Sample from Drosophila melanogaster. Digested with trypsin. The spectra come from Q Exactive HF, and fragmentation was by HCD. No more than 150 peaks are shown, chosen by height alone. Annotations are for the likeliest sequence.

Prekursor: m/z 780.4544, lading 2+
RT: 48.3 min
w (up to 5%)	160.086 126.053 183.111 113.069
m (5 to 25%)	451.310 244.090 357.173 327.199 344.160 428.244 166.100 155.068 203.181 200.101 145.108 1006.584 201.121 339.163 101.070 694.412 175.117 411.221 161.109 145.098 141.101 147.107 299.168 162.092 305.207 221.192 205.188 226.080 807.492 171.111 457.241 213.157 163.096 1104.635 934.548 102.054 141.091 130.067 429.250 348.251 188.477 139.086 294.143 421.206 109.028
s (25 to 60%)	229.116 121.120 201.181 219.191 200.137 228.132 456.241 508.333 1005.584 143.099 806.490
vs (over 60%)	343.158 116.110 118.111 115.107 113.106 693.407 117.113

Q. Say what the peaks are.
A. 343.158 = b3, 116.110 = reporter ion, 118.111 = reporter ion, 115.107 = reporter ion, 113.106 = reporter ion, 693.407 = y4, 117.113 = reporter ion, 229.116 = b2, 121.120 = reporter ion, 456.241 = b4, 508.333 = y2, 1005.584 = y7, 806.490 = y5, 451.310 = y1, 357.173 = internal ENL, 327.199 = internal NLV, 344.160 = b3 isotope, 428.244 = a4, 1006.584 = y7 isotope, 201.121 = a2, 339.163 = internal ENL-H2O, 101.070 = Q immonium, 694.412 = y4 isotope, 299.168 = internal VAQ, 305.207 = tag ion, 807.492 = y5 isotope, 457.241 = b4 isotope, 1104.635 = y8, 934.548 = y6, 102.054 = E immonium, 429.250 = a4 isotope

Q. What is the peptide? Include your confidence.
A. VENLVAQLGQGK(+304.21) (99%)

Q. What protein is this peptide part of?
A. Odorant-binding protein 44a, isoform A (Obp44a, Q7K084), residues 83 to 94.

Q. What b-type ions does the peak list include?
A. b2, b3 and b4.

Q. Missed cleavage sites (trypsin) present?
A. Zero missed sites.

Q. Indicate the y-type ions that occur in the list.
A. y1, y2, y4, y5, y6, y7 and y8.